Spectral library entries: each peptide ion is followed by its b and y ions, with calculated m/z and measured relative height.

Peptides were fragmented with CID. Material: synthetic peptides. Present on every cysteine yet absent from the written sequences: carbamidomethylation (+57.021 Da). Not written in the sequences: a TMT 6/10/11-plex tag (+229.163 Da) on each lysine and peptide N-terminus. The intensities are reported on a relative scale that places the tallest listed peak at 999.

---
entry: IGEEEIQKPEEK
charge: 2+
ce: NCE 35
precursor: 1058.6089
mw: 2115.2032
mz_array: [343.254, 376.276, 400.276, 505.318, 529.318, 608.869, 634.361, 658.361, 665.411, 693.406, 731.414, 741.932, 787.404, 794.453, 806.453, 858.975, 870.975, 887.485, 900.488, 1028.546, 1088.672, 1216.730, 1329.814, 1385.804, 1458.857, 1482.857, 1587.899, 1611.899, 1740.942, 1773.964]
intensity_array: [50, 100, 20, 170, 120, 10, 20, 130, 60, 90, 999, 30, 330, 60, 130, 20, 100, 180, 230, 200, 240, 140, 170, 589, 80, 10, 80, 70, 100, 120]
ion: ["b1", "y1", "b2", "y2", "b3", "y6^2+", "y3", "b4", "y7^2+", "b8^2+", "y4", "b9^2+", "b5", "y9^2+", "b10^2+", "y10^2+", "b11^2+", "y11^2+", "b6", "b7", "y5", "y6", "y7", "b8", "y8", "b9", "y9", "b10", "b11", "y11"]

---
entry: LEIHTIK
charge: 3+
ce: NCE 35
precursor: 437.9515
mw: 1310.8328
mz_array: [295.707, 343.254, 361.724, 364.237, 376.276, 412.247, 420.779, 468.789, 472.297, 489.360, 585.381, 590.407, 722.440]
intensity_array: [20, 10, 539, 90, 360, 999, 300, 60, 949, 380, 370, 549, 60]
ion: ["y3^2+", "b1", "b4^2+", "y4^2+", "y1", "b5^2+", "y5^2+", "b6^2+", "b2", "y2", "b3", "y3", "b4"]

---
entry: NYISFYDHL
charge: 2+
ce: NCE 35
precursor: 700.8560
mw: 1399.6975
mz_array: [269.161, 344.213, 384.188, 507.276, 529.253, 547.251, 620.361, 635.309, 694.320, 707.393, 781.352, 854.461, 894.436, 1017.524, 1057.499, 1132.551]
intensity_array: [130, 50, 60, 70, 60, 60, 190, 999, 30, 70, 60, 170, 30, 200, 20, 789]
ion: ["y2", "b1", "y3", "b2", "y8^2+", "y4", "b3", "b8^2+", "y5", "b4", "y6", "b5", "y7", "b6", "y8", "b7"]

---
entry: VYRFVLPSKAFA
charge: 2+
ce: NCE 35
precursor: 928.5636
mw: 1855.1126
mz_array: [329.239, 425.255, 492.302, 596.358, 604.866, 648.403, 665.418, 682.916, 752.450, 764.448, 774.987, 795.471, 810.505, 849.503, 884.040, 894.540, 962.587, 1007.624, 1061.656, 1104.677, 1191.709, 1208.724, 1364.825, 1527.889]
intensity_array: [50, 20, 20, 70, 30, 440, 70, 40, 100, 50, 539, 70, 629, 739, 999, 140, 160, 380, 60, 20, 50, 180, 20, 40]
ion: ["b1", "y6^2+", "b2", "b8^2+", "y9^2+", "b3", "y4", "y10^2+", "y5", "y11^2+", "b9^2+", "b4", "b10^2+", "y6", "b11^2+", "b5", "y7", "b6", "y8", "b7", "b8", "y9", "y10", "y11"]

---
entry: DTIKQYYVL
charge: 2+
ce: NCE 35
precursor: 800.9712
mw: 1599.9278
mz_array: [345.197, 446.245, 458.797, 522.826, 559.329, 604.358, 685.890, 735.424, 916.587, 1042.613, 1044.645, 1155.698, 1207.709, 1256.745]
intensity_array: [40, 20, 40, 140, 20, 280, 999, 809, 20, 40, 20, 10, 10, 50]
ion: ["b1", "b2", "b4^2+", "b5^2+", "b3", "b6^2+", "b7^2+", "b8^2+", "b4", "y6", "b5", "y7", "b6", "y8"]

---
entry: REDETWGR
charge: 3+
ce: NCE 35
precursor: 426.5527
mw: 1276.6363
mz_array: [175.119, 193.639, 232.140, 258.161, 260.137, 315.674, 380.195, 382.172, 386.271, 418.220, 430.719, 446.693, 515.314, 519.267, 523.759, 552.270, 630.341, 648.310, 763.337]
intensity_array: [50, 30, 40, 60, 10, 999, 140, 20, 20, 150, 20, 20, 30, 150, 60, 100, 60, 320, 10]
ion: ["y1", "b1^2+", "y2", "b2^2+", "y4^2+", "b3^2+", "b4^2+", "y6^2+", "b1", "y3", "b5^2+", "y7^2+", "b2", "y4", "b6^2+", "b7^2+", "b3", "y5", "y6"]

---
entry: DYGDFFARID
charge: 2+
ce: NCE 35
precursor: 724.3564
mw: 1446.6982
mz_array: [247.129, 345.197, 403.230, 474.267, 508.260, 552.261, 565.282, 621.336, 657.838, 680.309, 768.404, 827.377, 883.431, 940.452, 974.446, 1045.483, 1103.516, 1201.584]
intensity_array: [20, 220, 20, 170, 50, 10, 40, 40, 40, 999, 609, 160, 10, 40, 70, 60, 70, 20]
ion: ["y2", "b1", "y3", "y4", "b2", "y9^2+", "b3", "y5", "b9^2+", "b4", "y6", "b5", "y7", "y8", "b6", "b7", "y9", "b8"]

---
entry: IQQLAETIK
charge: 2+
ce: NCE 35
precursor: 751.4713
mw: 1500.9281
mz_array: [343.254, 360.229, 376.276, 452.289, 471.313, 489.360, 580.348, 590.407, 599.371, 712.456, 719.450, 783.493, 790.487, 903.571, 912.535, 1013.583, 1031.630, 1126.667, 1159.688]
intensity_array: [529, 30, 879, 10, 440, 300, 10, 739, 509, 549, 599, 400, 999, 519, 599, 410, 400, 280, 609]
ion: ["b1", "y4^2+", "y1", "y6^2+", "b2", "y2", "y8^2+", "y3", "b3", "b4", "y4", "b5", "y5", "y6", "b6", "b7", "y7", "b8", "y8"]

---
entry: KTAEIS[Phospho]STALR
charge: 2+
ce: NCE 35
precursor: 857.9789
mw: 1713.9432
mz_array: [274.164, 288.203, 357.663, 359.240, 414.205, 460.288, 478.726, 501.323, 514.245, 547.320, 564.768, 584.823, 587.428, 628.339, 678.862, 688.476, 714.318, 759.513, 770.923, 827.402, 888.555, 956.445, 1001.640, 1027.482, 1128.530, 1168.638, 1255.670, 1356.718, 1427.755, 1540.839]
intensity_array: [20, 50, 20, 140, 70, 160, 10, 30, 40, 639, 20, 40, 320, 120, 90, 200, 999, 669, 180, 569, 659, 20, 280, 70, 150, 30, 20, 40, 10, 140]
ion: ["y5^2+", "y2", "y6^2+", "y3", "y7^2+", "y4", "y8^2+", "b5^2+", "y9^2+", "y5", "y10^2+", "b6^2+", "b1", "b7^2+", "b8^2+", "b2", "y6", "b3", "b10^2+", "y7", "b4", "y8", "b5", "y9", "y10", "b6", "b7", "b8", "b9", "b10"]